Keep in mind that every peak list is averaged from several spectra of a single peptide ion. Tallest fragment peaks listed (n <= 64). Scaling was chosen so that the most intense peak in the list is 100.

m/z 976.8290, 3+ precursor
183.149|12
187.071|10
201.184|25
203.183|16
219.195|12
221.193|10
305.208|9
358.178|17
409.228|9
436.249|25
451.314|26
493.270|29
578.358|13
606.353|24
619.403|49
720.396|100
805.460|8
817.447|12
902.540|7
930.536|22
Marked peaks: 187.071 = int. GE | 305.208 = whole tag | 436.249 = b1+ | 451.314 = y1+ | 493.270 = b2+ | 578.358 = a3+ | 606.353 = b3+ | 619.403 = y3+ | 720.396 = b4+ | 805.460 = y5+ | 817.447 = b5+ | 902.540 = a6+ | 930.536 = b6+
Call: [iTRAQ8plex]-MGINPIMM[Oxidation]SAGELESGNAGEPAK[iTRAQ8plex]
Conf.: 55%
Close rivals: [iTRAQ8plex]-MGINPIM[Oxidation]MSAGELESGNAGEPAK[iTRAQ8plex], 35%
Localization is not certain.
Source protein: Ribulose bisphosphate carboxylase/oxygenase activase, chloroplastic (RCA, P10896) | Residues: 182-204

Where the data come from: Taxon: Arabidopsis thaliana. Fragmentation was carried out by HCD.